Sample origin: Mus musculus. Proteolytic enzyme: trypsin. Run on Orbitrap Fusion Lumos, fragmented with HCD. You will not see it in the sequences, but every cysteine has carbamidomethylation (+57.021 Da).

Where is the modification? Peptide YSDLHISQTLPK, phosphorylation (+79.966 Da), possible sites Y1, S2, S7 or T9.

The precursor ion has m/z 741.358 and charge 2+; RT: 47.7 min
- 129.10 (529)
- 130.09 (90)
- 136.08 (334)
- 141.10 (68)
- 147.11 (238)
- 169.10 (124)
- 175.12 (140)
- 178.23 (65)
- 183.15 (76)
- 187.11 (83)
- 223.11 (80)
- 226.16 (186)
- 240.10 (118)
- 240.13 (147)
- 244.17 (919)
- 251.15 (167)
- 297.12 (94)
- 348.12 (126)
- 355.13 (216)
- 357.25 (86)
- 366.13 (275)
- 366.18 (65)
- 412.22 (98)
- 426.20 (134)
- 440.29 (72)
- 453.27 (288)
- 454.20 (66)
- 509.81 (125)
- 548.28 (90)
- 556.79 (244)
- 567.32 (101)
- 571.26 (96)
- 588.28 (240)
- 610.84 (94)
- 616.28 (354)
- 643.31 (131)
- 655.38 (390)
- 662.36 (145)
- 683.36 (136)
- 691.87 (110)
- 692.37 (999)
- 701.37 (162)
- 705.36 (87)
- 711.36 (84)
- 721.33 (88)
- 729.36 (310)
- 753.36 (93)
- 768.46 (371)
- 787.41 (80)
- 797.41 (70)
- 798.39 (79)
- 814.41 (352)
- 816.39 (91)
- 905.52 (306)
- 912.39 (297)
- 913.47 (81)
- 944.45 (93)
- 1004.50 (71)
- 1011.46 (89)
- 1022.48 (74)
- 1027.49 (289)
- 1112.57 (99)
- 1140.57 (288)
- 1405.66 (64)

Result: site T9, YSDLHISQT(+79.97)LPK. Placement on T9 fits b(7) at 816.39 and b(8) at 944.45; placement on S7 does not. Looking at b(3) at 366.13, b(5) at 616.28 and b(6) at 729.36, the match is with T9, not with S2. The fragment evidence, b(3) at 366.13, b(5) at 616.28 and b(6) at 729.36, agrees with T9 but not with Y1.

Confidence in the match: 0.99
Interpreted peaks: 129.10 -> y(1)-H2O, 130.09 -> y(1)-NH3, 136.08 -> imm Y, 147.11 -> y(1), 223.11 -> a(2), 226.16 -> y(2)-H2O, 244.17 -> y(2), 251.15 -> internal-LH, 348.12 -> b(3)-H2O, 357.25 -> y(3), 366.13 -> b(3), 366.18 -> internal-DLH, 440.29 -> y(4)-H3PO4, 453.27 -> y(8)-H3PO4(2+), 509.81 -> y(9)-H3PO4(2+), 567.32 -> y(10)-H3PO4(2+), 588.28 -> a(5), 610.84 -> y(11)-H3PO4(2+), 616.28 -> b(5), 655.38 -> y(6)-H3PO4, 692.37 -> precursor-H3PO4(2+), 701.37 -> a(6), 729.36 -> b(6), 753.36 -> y(6), 768.46 -> y(7)-H3PO4, 798.39 -> b(7)-H2O, 816.39 -> b(7), 905.52 -> y(8)-H3PO4, 944.45 -> b(8), 1027.49 -> b(9)-H3PO4, 1140.57 -> b(10)-H3PO4